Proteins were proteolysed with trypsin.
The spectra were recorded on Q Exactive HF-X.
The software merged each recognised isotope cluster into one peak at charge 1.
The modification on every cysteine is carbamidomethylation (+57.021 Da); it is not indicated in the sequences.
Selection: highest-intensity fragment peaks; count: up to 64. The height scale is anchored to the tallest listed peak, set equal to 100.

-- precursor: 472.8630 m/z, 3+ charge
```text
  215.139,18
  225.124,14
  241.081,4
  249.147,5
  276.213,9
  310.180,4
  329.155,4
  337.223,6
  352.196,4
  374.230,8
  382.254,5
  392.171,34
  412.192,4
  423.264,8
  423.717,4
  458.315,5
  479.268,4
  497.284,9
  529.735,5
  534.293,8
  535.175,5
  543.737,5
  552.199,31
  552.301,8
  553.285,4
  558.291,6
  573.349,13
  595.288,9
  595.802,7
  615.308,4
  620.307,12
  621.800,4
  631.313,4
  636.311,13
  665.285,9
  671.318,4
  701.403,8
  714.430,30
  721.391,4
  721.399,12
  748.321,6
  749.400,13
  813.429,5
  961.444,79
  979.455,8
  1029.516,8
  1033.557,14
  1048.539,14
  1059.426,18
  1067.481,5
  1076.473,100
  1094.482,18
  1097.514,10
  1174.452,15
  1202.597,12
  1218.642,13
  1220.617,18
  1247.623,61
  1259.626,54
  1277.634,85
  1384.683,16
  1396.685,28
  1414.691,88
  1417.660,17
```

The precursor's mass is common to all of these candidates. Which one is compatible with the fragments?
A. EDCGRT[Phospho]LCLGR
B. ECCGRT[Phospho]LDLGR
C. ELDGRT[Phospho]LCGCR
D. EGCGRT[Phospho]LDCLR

The answer is C. The b and y ions that match come to 0 for A, 0 for B, 5 for C and 0 for D.

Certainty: 99%
Explained peaks: a2 215.139; b2-H2O 225.124; internal-DGR 329.155; y3 392.171; y4-NH3 535.175; y4 552.199; y10-H3PO4 2+ 595.288; y5 665.285; y6-H3PO4 748.321; y8-H3PO4 961.444; y8 1059.426; y9-H3PO4 1076.473; y9 1174.452